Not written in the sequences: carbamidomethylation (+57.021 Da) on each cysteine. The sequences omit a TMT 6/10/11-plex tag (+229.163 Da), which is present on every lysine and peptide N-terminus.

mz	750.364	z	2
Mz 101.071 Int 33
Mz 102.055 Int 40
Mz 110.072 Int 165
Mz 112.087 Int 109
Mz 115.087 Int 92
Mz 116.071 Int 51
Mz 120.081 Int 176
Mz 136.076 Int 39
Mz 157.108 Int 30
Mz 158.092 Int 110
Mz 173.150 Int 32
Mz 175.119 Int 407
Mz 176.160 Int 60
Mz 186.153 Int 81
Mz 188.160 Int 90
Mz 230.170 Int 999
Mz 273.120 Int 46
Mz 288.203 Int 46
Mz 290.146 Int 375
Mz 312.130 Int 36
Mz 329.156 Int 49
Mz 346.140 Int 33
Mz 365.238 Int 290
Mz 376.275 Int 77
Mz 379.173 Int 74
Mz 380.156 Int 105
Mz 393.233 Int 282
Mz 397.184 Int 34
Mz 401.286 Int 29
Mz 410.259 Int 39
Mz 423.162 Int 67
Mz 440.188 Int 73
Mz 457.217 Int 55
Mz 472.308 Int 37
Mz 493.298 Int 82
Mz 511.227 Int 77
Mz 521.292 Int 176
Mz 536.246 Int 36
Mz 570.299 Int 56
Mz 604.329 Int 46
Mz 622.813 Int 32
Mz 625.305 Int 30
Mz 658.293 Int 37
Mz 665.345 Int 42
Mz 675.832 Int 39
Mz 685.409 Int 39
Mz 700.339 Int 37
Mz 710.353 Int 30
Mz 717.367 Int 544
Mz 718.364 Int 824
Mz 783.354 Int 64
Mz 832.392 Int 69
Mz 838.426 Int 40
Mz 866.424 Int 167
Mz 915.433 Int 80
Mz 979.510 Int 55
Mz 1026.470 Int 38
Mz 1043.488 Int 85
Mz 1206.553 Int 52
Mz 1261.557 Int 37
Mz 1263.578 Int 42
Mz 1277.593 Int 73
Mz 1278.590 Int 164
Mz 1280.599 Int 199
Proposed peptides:
1. YQM(ox)DFLQD(-h2o)GR: high
Modified residues: oxidation on M3 and dehydration on D8; Formula: C63[13C]4H99N16[15N]O20S; Calculated mass: 1498.7078 Da; Bond coverage: 8 of 9; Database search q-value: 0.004; Protein match: Titin (Ttn, A2ASS6); Position in protein: 1339-1348; Taxon: Mus musculus; Precursor neutral mass: 1498.713 Da; Order not fixed by the main ion series: D8-G9
Peak annotations: tag ion at 230.170, precursor-CH4SO^2 at 718.364, y6 at 717.367, y1 at 175.119, a1 at 365.238, b1 at 393.233, immonium F at 120.081, b2 at 521.292, b5-CH4SO at 866.424, y1-NH3 at 158.092, immonium R-NH3 at 112.087, y9-CH4SO at 1043.488, a2 at 493.298, y8-CH4SO at 915.433, y4-NH3 at 440.188, y7 at 832.392, b4 at 783.354, y5 at 570.299, b6-CH4SO at 979.510, y4 at 457.217, y3 at 329.156, b3-CH4SO at 604.329, immonium Y at 136.076, y6-NH3 at 700.339, y3-NH3 at 312.130, immonium Q at 101.071, y1-H2O at 157.108

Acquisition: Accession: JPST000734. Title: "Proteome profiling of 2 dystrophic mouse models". This one is from Mus musculus. Recorded for this sample: strain: C57BL/6 background; material: tibialis anterior muscle; health: mixed: healthy and Duchenne muscular dystrophy models; time: 80 weeks of age; multiplexed genotypes: wild type, mdx, mdx52 (3 mice each); fraction: IEF fraction 24. The protease here was trypsin. MS instrument: Q Exactive | fragmentation: HCD.